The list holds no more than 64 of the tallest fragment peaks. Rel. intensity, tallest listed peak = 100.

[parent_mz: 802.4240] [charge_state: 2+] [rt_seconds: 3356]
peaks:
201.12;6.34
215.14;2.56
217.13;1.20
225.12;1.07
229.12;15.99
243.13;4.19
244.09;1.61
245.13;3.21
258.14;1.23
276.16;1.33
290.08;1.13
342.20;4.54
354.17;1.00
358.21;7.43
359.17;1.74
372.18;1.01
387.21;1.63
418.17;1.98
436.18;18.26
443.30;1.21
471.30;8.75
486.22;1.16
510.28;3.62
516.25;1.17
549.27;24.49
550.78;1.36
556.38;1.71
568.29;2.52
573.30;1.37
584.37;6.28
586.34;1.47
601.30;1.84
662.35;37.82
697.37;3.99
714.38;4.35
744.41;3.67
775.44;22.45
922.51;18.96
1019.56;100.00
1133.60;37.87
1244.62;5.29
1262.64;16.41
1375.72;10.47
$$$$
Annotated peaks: y2 +EK 276.16, y3 +C(cam) 436.18, y4 +L 549.27, y5 +L 662.35, y6 +I 775.44, y7 +F 922.51, y8 +P 1019.56, y8 2+ 510.28, y9 +N 1133.60, y10 +E 1262.64, y11 +L 1375.72, b2 +VE 229.12, b3 +L 342.20, y2-H2O 258.14, y3-H2O 418.17, a2 201.12, internal EL-CO 215.14, internal PF-CO 217.13, internal EL-H2O 225.12, internal EL 243.13, internal EN 244.09, internal PF 245.13, internal C(cam)E 290.08, internal ELE-H2O 354.17, internal PFI 358.21, internal NPF 359.17, internal ELE 372.18, internal LLC(cam) 387.21, internal ELEN 486.22, internal LLC(cam)E 516.25, internal PFILLC(cam) 744.41
Peptide matches:
1) VELENPFILLC(cam)EK [99%]
Modifications: carbamidomethylation on C11
Calculated monoisotopic mass: 1602.8327 Da
Observed mass: 1602.833 Da
Stretches of unproven order: V1-E2, E12-K13

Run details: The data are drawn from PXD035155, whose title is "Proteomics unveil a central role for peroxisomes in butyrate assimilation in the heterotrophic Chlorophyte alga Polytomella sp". The biological material was derived from Polytomella sp. SAG 198.80. Recorded for this sample: strain: SAG 198.80; material: cells; medium: HBP medium with butyrate (1 gC/L); time: exponential growth phase. The peptides result from digestion with trypsin. Mass spectrometer: Q Exactive HF.